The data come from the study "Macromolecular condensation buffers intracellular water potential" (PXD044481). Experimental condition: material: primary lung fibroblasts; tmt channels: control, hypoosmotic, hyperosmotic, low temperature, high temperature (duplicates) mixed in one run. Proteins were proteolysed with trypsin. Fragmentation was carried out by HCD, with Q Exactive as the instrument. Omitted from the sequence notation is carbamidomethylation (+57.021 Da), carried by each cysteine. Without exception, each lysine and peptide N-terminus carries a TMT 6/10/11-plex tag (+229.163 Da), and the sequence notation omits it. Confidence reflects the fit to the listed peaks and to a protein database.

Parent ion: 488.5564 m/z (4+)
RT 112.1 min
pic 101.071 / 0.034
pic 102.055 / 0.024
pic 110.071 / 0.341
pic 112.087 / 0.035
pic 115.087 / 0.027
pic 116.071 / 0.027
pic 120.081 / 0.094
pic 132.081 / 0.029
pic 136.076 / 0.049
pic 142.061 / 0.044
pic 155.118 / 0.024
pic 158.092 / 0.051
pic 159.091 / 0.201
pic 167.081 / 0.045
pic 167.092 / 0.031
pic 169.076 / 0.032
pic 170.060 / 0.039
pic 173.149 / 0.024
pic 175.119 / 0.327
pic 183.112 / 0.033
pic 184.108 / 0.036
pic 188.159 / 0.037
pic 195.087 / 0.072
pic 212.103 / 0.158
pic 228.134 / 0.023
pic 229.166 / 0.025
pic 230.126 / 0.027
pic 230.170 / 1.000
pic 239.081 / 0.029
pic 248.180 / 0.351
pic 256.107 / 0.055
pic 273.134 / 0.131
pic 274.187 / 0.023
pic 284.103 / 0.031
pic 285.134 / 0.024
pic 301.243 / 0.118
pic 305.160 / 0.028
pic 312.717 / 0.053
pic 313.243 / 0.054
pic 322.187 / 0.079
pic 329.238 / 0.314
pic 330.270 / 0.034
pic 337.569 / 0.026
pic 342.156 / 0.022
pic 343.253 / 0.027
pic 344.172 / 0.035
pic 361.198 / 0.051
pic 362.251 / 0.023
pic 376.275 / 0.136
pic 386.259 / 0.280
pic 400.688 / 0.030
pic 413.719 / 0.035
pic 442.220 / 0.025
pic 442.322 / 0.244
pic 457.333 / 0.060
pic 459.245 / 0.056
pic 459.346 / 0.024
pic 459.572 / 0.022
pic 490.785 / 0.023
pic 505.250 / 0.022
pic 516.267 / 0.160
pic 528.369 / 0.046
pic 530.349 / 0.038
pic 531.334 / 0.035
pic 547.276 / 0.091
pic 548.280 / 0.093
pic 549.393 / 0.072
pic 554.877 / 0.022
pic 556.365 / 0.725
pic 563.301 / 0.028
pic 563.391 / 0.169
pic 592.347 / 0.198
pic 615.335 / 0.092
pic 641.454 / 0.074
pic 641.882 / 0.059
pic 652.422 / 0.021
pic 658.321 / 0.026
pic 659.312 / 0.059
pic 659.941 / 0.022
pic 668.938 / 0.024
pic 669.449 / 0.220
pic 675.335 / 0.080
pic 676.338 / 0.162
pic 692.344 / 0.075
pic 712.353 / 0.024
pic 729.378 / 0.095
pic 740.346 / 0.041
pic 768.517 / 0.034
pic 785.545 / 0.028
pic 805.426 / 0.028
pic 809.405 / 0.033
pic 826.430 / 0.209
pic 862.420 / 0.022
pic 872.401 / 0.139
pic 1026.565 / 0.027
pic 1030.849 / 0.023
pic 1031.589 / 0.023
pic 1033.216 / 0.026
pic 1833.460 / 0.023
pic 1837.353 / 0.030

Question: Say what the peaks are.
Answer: 175.119 -> y1 +R | 322.187 -> y2 +F | 459.245 -> y3 +H | 230.126 -> y3++ | 516.267 -> y4 +G | 615.335 -> y5 +V | 729.378 -> y6 +N | 826.430 -> y7 +P | 413.719 -> y7++ | 592.347 -> y8++ +K | 641.882 -> y9++ +V | 329.238 -> b1 +V | 442.322 -> b2 +L | 556.365 -> b3 +N | 669.449 -> b4 +I | 768.517 -> b5 +V | 563.391 -> b6++ +K | 668.938 -> b8++ +PN | 158.092 -> y1-NH3 | 305.160 -> y2-NH3 | 442.220 -> y3-NH3 | 712.353 -> y6-NH3 | 809.405 -> y7-NH3 | 652.422 -> b4-NH3 | 554.877 -> b6-NH3++ | 301.243 -> a1 | 528.369 -> a3 | 641.454 -> a4 | 167.092 -> int(GH-CO) | 184.108 -> int(PN-CO) | 195.087 -> int(GH) | 212.103 -> int(PN) | 228.134 -> int(LN) | 285.134 -> int(HF) | 342.156 -> int(GHF) | 457.333 -> int(VK) | 505.250 -> int(PNVGH) | 110.071 -> Imm-H | 112.087 -> Imm-R-NH3 | 120.081 -> Imm-F | 230.170 -> whole tag

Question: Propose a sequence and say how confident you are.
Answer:
1. VLNIVKPNVGHFR (0.99)

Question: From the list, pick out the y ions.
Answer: y1, y2, y3, y4, y5, y6, y7, y8 and y9.

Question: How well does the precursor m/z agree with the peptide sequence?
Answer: Calculated m/z: 488.5556; error: +1.6 ppm.